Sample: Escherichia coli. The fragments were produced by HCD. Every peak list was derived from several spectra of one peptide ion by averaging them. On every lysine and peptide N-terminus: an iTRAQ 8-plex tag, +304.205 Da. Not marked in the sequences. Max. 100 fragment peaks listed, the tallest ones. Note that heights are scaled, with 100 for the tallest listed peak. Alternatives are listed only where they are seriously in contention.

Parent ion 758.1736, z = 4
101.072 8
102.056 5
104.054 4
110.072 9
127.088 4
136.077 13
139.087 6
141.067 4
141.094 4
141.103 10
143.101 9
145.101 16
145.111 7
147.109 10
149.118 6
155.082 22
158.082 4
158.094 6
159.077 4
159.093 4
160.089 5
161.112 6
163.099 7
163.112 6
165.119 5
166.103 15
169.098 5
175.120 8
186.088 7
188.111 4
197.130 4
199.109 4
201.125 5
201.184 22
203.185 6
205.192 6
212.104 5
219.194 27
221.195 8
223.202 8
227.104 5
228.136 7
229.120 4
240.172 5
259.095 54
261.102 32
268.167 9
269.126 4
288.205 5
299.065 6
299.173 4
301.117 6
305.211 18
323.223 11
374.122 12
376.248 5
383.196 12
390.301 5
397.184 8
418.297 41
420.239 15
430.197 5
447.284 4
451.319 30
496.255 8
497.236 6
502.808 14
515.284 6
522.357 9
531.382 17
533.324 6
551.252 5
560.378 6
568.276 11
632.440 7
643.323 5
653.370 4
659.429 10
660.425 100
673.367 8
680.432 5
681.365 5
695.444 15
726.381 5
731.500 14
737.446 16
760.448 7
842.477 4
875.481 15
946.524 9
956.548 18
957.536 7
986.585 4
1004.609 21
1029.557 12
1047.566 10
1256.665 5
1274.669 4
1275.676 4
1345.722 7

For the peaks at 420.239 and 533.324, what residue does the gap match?
With a residue mass of 113.084, leucine or isoleucine (L/I) matches the gap of 113.085.

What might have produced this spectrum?
#1 DLNLDATINAPGLDNALPGLGGTAK (prob. 0.99)

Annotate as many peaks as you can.
451.319 -> y1, 1004.609 -> y8, 305.211 -> tag ion, 737.446 -> y5, 420.239 -> b1, 875.481 -> b5, 502.808 -> y8^2, 1029.557 -> b7-H2O, 1047.566 -> b7, 946.524 -> b6, 522.357 -> y2, 760.448 -> b4, 1345.722 -> b10, 533.324 -> b2, 680.432 -> y4, 1256.665 -> b9-H2O, 986.585 -> y8-H2O, 653.370 -> y24^4